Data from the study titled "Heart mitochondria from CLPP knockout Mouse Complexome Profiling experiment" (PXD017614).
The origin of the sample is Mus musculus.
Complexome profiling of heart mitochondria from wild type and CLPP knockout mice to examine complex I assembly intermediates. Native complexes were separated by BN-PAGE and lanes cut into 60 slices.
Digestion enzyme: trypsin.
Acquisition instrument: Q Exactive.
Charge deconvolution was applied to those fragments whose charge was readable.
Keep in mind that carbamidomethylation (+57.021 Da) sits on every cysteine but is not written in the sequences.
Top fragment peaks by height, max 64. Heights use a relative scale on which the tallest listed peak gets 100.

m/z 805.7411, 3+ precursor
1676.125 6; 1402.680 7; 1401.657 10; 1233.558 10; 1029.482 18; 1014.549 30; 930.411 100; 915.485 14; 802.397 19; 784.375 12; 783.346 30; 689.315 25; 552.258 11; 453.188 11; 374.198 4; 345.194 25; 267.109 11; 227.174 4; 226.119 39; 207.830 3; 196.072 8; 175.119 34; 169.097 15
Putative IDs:
1. EHWVHILVPAGFVFGCYLDR (0.99)
Modifications: only the fixed ones | Elemental formula: C115H163N29O27S | Theoretical neutral mass: 2414.1994 Da | Matched intensity: 83% | Bond coverage: 11 of 19 | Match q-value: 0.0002 | Protein's organism: Mus musculus | Precursor neutral mass: 2414.201 Da | Order not fixed by the main ion series: E1-H2, P9-F12, G15-D19
Peak annotations: {"930.411": "y7", "226.119": "int. PAG", "175.119": "y1", "1014.549": "b8", "783.346": "y6", "689.315": "b5", "802.397": "b6", "1029.482": "y8", "169.097": "int. PA", "915.485": "b7", "453.188": "b3", "267.109": "b2", "552.258": "b4", "1401.657": "y12", "227.174": "int. IL"}